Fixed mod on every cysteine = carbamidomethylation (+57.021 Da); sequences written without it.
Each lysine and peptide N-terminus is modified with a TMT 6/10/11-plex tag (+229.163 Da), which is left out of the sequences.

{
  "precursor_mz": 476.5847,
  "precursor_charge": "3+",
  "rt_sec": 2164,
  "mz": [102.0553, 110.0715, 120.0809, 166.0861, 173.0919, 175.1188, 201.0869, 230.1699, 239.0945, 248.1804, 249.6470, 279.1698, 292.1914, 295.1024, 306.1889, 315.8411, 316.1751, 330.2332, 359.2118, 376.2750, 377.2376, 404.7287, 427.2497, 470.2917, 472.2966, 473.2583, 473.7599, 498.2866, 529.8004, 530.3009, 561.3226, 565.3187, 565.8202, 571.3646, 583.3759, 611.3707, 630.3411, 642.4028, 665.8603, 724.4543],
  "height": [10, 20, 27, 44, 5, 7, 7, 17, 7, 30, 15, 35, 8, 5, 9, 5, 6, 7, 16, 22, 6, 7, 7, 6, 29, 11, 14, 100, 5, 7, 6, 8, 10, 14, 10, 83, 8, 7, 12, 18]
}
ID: FPSLAESEYR [highly likely, 90%]
Modified residues: only the fixed ones; Elemental formula: C62[13C]4H99N14[15N]O20; Precursor error: +1.9 ppm; Bond coverage: 3 of 9; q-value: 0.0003; Precursor neutral mass: 1426.732 Da; Residues whose order the peaks leave open: P2-S3, L4-Y9
Peak identities: 102.0553 [imm E], 120.0809 [imm F], 175.1188 [y1], 230.1699 [cleaved tag], 377.2376 [b1], 561.3226 [b3]

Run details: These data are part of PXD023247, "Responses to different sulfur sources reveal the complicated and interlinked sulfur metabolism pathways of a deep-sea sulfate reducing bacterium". The specimen is from Oceanidesulfovibrio marinus. Recorded for this sample: run type: fraction series; strain: CS1; material: cells. Protease: trypsin. How were the spectra acquired? On Q Exactive Plus, using HCD.